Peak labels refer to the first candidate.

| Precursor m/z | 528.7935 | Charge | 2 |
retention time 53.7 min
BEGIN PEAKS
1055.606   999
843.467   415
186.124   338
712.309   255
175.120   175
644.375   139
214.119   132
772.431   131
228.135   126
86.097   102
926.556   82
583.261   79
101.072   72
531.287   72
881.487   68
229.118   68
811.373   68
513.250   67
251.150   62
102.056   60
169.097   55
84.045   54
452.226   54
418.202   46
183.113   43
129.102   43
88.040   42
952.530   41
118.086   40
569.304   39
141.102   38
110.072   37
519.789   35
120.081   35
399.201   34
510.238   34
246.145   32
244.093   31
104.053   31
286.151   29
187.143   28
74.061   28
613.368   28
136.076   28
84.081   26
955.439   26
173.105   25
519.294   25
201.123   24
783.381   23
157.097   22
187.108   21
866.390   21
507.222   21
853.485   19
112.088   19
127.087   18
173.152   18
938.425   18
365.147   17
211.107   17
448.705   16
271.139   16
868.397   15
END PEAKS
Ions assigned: {"175.120": "y1", "418.202": "y3", "531.287": "y4", "644.375": "y5", "772.431": "y6", "843.467": "y7", "214.119": "b2", "286.151": "y2-H2O", "186.124": "a2", "519.789": "prec-H2O++", "84.045": "imm(E-H2O)", "86.097": "imm(L/I)", "101.072": "imm(Q)", "102.056": "imm(E)", "112.088": "imm(R-NH3)"}
Peptide call: NVAQLINER
Reliability: confident, 99%
Could also be: -
Mods: none; Calculated mass: 1055.5724 Da; Bond coverage: 6 of 8; Protein: Rho guanine nucleotide exchange factor 4 (ARHGEF4, Q9NR80); Protein positions: 460-468; Observed mass: 1055.572 Da; Stretches of unproven order: N1-V2, N7-E8

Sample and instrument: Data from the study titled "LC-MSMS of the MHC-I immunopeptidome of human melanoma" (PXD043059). The biological material was derived from Homo sapiens. The sample: extract: MHC class I immunoprecipitated peptides. Protease treatment was omitted before the peptides were measured. Recorded on orbitrap.